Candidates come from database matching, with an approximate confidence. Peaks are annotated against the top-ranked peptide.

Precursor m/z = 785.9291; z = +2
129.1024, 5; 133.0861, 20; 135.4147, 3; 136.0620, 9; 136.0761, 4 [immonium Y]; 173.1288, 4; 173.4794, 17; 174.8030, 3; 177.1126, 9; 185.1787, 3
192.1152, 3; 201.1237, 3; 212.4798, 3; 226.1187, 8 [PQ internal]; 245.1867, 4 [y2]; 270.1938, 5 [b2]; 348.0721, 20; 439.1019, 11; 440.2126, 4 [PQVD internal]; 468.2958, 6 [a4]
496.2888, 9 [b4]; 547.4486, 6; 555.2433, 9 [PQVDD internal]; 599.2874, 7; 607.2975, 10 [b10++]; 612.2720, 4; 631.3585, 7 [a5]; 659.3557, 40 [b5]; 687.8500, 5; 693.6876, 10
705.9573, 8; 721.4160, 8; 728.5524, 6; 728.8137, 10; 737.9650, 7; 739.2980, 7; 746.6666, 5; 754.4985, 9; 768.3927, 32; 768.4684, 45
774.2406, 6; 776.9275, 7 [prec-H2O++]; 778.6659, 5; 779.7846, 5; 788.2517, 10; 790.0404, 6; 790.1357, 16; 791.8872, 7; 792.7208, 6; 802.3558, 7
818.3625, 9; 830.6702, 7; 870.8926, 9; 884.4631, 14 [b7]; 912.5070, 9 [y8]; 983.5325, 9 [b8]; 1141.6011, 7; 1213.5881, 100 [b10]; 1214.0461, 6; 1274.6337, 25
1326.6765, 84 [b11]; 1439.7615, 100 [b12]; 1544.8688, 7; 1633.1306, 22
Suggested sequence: RLPEYPQVDDLLL - high, 99%
Modified residues: none
Formula: C72H115N17O22
Monoisotopic mass: 1569.8403 Da
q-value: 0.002
Protein: Translation initiation factor eIF2B subunit delta (EIF2B4, Q9UI10)
Neutral mass: 1569.844 Da

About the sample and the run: The sample material stems from Homo sapiens. Sample details: run type: fraction series; strain: SK-N-MC expressing HLA-A*02:01; material: cells; health: Ewing sarcoma; treatment: untreated; extract: HLA class I peptides (bb7.2 immunoprecipitation); fraction: 9. Note that the peptides were measured with no protease digestion. For these measurements the instrument was Orbitrap Fusion.